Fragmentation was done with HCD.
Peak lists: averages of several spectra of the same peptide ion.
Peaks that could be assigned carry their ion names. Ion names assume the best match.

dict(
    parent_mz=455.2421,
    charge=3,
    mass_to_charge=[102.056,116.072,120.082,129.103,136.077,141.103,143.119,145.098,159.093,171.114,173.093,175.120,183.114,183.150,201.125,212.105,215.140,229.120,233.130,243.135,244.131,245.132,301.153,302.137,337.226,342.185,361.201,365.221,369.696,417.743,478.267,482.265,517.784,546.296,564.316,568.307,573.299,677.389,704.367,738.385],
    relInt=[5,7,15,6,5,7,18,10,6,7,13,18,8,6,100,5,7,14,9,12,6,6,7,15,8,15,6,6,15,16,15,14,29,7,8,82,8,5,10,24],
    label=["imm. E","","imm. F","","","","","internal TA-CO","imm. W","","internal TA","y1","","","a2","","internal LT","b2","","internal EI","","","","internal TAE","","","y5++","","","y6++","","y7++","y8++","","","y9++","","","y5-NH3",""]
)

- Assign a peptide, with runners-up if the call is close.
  {"DLTAEIWFGRR": "99%"}

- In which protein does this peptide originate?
  Xaa-Pro aminopeptidase (pepP, P15034), residues 83 to 93.

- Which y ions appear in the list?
  y1, y5, y6, y7, y8 and y9.

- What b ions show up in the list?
  b2.

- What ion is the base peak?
  The signal at m/z 201.125 corresponds to a2, namely the first 2 residues (DL), charge 1+, minus CO.